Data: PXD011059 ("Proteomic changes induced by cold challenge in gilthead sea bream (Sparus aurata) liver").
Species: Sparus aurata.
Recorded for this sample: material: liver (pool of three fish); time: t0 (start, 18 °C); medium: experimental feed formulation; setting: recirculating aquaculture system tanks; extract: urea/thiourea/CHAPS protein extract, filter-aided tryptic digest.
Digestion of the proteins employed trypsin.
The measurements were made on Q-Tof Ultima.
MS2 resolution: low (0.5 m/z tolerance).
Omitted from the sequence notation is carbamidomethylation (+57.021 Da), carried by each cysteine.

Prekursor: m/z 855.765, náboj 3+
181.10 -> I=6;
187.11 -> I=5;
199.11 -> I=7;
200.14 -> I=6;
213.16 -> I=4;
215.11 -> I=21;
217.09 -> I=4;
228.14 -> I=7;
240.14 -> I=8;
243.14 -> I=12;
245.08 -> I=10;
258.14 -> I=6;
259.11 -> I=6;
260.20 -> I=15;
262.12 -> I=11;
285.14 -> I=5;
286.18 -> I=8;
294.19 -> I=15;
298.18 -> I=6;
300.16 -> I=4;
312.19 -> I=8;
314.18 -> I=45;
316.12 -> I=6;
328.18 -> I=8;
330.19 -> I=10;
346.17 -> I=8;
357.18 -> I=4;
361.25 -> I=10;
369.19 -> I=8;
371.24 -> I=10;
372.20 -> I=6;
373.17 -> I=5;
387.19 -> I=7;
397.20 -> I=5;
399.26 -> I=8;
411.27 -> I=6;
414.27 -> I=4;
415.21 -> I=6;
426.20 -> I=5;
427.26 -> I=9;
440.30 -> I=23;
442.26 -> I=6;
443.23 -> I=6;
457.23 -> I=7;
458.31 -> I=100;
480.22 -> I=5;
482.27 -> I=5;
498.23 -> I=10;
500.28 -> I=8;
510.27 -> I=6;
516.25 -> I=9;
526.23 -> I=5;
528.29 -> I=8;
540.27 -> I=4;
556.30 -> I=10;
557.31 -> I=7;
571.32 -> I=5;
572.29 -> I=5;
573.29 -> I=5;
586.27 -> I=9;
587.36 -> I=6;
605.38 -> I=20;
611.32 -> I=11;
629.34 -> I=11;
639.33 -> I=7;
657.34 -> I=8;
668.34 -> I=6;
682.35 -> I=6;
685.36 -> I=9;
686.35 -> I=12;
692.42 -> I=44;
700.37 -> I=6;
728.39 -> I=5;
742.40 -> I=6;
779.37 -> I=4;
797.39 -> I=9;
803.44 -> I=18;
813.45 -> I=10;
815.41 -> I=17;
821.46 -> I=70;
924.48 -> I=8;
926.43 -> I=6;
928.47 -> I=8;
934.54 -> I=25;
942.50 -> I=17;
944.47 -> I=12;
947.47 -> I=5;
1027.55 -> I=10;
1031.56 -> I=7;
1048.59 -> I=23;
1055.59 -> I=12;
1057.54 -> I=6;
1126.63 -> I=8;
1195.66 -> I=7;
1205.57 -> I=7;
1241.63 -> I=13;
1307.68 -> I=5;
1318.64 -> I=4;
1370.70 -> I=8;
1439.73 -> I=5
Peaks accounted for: y2+ +LK (260.20); y3+ +T (361.25); y3++ (181.10); y4+ +P (458.31); y5+ +F (605.38); y6+ +S (692.42); y7+ +E (821.46); y7++ (411.27); y8+ +I (934.54); y9+ +N (1048.59); y10+ +F (1195.66); y12+ +DE (1439.73); b2+ +VD (215.11); b3+ +V (314.18); b4+ +I (427.26); b5+ +E (556.30); b6+ +E (685.36); b7+ +K (813.45); b8+ +E (942.50); b9+ +L (1055.59); b11+ +AD (1241.63); b12+ +E (1370.70); y2-NH3+ (243.14); y4-H2O+ (440.30); y9-NH3+ (1031.56); y11-NH3+ (1307.68); b8-H2O+ (924.48); a2+ (187.11); a3+ (286.18); a6+ (657.34); a9+ (1027.55); b9++ or a5+ (528.29); y7-H2O+ or y14-H2O++ (803.44)
Putative IDs: {"VDVIEEKELADEFNIESFPTLK": 0.99}
Modifications: none; Bond coverage: 19 of 21; From protein: Protein disulfide-isomerase (LOC115582785, A0A671XCS0); Position in protein: 129-150